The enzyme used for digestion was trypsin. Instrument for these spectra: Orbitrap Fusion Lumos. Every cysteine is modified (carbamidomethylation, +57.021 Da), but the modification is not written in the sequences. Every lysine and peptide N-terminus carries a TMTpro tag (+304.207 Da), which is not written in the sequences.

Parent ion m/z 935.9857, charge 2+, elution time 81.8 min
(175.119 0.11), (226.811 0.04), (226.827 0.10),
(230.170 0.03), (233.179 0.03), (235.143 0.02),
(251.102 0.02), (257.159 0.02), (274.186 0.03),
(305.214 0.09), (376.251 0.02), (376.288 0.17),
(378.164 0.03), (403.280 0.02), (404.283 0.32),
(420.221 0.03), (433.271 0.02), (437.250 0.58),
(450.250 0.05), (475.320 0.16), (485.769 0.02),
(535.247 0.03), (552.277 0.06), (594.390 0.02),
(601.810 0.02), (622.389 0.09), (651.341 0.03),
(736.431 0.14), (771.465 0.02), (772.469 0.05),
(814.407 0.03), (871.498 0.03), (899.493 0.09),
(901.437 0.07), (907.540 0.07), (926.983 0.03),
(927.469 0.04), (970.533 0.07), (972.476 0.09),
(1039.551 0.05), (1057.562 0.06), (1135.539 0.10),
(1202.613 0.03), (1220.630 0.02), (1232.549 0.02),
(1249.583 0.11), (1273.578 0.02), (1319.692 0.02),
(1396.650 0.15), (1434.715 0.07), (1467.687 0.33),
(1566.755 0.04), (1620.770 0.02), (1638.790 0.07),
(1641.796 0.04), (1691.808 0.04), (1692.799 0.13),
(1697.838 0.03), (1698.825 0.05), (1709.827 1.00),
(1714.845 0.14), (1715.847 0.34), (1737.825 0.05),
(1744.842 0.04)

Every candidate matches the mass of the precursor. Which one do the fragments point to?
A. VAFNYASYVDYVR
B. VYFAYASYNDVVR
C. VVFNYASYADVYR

A
The b and y ions that match come to 22 for A, 4 for B and 7 for C.

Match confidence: almost certain
Annotation: 175.119 (y1); 251.102 (SY internal); 257.159 (y2-NH3); 274.186 (y2); 305.214 (cleaved tag); 376.288 (a1); 378.164 (YVD internal); 404.283 (b1); 420.221 (y3-NH3); 437.250 (y3); 475.320 (b2); 535.247 (y4-NH3); 552.277 (y4); 594.390 (a3); 622.389 (b3); 651.341 (y5); 736.431 (b4); 814.407 (y6); 871.498 (a5); 899.493 (b5); 901.437 (y7); 926.983 (precursor-H2O(2+)); 927.469 (precursor-NH3(2+)); 970.533 (b6); 972.476 (y8); 1039.551 (b7-H2O); 1057.562 (b7); 1135.539 (y9); 1202.613 (b8-H2O); 1220.630 (b8); 1232.549 (y10-NH3); 1249.583 (y10); 1319.692 (b9); 1396.650 (y11); 1434.715 (b10); 1467.687 (y12)